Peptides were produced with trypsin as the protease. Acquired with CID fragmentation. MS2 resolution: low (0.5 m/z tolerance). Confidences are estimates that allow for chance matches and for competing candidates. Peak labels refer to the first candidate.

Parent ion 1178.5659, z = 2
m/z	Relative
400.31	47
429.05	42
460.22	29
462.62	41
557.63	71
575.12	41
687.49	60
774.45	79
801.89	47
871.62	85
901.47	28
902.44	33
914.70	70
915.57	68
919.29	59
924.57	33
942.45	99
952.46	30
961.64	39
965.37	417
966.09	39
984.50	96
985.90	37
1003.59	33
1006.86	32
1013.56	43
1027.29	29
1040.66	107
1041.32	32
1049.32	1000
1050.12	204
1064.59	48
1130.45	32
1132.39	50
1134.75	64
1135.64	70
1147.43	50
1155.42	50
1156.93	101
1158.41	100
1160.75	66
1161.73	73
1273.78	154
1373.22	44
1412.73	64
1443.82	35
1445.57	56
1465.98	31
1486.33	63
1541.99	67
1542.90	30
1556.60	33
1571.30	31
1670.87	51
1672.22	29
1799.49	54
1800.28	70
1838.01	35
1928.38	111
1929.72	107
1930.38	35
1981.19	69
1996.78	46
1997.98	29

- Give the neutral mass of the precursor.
  2355.117 Da, the result of (m/z minus 1.00728) times 2.

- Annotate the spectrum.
  557.63: y_5 | 914.70: y_8 | 1672.22: y_16 | 965.37: y_18++ | 1049.32: y_20++ | 871.62: b_8 | 942.45: b_9 | 1670.87: b_16 | 924.57: b_9-H2O | 400.31: a_4

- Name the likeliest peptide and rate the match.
  VC(cam)PAPC(cam)EGAC(cam)VAGLIDEPVTIK
Probability: 99%

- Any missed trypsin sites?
  Zero missed sites.

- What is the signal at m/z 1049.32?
  The ion y_20++ accounts for m/z 1049.32: the last 20 residues (PAPCEGACVAGLIDEPVTIK), charge 2+.

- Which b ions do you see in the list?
  b8, b9 and b16.